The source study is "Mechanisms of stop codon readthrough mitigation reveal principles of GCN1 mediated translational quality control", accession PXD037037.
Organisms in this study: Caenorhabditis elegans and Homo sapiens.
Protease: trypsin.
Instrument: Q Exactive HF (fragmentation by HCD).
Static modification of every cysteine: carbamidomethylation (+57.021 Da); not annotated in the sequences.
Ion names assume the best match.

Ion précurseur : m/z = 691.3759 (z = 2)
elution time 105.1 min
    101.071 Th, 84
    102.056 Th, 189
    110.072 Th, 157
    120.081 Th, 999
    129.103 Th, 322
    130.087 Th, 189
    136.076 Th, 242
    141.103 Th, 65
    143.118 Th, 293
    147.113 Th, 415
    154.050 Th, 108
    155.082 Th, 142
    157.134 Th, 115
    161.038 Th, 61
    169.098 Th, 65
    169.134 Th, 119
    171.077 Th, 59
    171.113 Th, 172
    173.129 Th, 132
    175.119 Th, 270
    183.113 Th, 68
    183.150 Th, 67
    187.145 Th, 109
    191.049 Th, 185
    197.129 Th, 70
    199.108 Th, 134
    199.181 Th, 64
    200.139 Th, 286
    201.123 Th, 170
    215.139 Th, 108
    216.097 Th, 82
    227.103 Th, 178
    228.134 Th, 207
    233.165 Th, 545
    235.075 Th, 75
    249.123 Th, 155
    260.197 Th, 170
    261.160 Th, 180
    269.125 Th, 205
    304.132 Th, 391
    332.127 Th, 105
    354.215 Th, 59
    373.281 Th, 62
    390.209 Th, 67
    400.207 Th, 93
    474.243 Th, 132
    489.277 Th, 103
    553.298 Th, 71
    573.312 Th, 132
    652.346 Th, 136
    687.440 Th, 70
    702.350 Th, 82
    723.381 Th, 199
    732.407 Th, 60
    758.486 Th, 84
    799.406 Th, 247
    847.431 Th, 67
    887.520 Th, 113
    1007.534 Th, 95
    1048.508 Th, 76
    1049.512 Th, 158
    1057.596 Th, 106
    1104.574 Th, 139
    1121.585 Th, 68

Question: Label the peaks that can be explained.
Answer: 147.113 -> y1 | 260.197 -> y2 | 373.281 -> y3 | 687.440 -> y6 | 887.520 -> y8 | 1121.585 -> y10 | 261.160 -> b2 | 129.103 -> y1-H2O | 130.087 -> y1-NH3 | 1057.596 -> y10-CH4SO | 233.165 -> a2 | 102.056 -> immonium E | 120.081 -> immonium F

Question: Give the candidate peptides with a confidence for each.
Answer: FLSM(+15.99)EATNVIIK [0.99]